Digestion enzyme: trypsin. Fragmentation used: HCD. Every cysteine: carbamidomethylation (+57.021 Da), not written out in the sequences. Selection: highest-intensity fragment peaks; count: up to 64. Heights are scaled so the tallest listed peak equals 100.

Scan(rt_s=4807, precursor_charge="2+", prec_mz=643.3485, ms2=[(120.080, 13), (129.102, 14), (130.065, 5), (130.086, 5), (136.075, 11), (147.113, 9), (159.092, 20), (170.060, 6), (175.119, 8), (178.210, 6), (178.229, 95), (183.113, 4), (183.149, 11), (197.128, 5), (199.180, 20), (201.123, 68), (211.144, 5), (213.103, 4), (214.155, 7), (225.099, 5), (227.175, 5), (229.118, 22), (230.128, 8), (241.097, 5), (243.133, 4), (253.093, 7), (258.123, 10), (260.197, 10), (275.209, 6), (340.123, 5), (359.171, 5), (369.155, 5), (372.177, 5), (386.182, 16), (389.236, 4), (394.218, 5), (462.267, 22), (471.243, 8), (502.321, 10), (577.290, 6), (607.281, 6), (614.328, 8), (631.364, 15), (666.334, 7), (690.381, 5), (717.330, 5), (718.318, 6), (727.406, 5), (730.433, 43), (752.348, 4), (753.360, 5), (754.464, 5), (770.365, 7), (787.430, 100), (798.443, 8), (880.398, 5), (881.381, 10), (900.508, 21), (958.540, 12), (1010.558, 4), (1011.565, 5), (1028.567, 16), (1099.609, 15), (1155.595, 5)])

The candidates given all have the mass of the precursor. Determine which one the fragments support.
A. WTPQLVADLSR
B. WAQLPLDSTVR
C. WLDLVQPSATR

WAQLPLDSTVR, candidate B. A count of matched b and y ions gives 2 for A, 11 for B and 2 for C.

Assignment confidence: near certain, 99%
Assignments: y1 = 175.12, y4 = 462.27, y5 = 577.29, y6 = 690.38, y7 = 787.43, y7 2+ = 394.22, y8 = 900.51, y9 = 1028.57, y10 = 1099.61, b2 = 258.12, b3 = 386.18, y9-H2O = 1010.56, b3-NH3 = 369.16, a2 = 230.13, imm W = 159.09, y9-H2O iso1 = 1011.57